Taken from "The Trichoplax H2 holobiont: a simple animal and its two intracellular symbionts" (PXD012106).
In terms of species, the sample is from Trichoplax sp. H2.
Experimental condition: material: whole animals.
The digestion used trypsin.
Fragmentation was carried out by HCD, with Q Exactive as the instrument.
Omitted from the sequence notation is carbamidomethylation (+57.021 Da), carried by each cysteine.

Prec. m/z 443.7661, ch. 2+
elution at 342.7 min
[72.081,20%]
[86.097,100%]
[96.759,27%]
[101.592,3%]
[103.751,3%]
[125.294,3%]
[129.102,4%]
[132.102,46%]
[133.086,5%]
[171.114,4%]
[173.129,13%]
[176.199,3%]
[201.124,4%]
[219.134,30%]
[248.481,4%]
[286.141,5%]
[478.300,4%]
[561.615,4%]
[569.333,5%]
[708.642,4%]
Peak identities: 132.102 y1, 219.134 y2, 171.114 b2, 569.333 b6, 201.124 y2-H2O, 286.141 int GLD, 72.081 immonium V, 86.097 immonium L/I
Ranking:
1. LGLGLDVSL (high)
Chemical formula: C40H71N9O13
Explained intensity: 74%
Backbone bonds with an ion: 4 of 8
Source protein: Voltage-dependent anion-selective channel protein 2 (TRIADDRAFT_38158, B3S657)
Protein positions: 273-281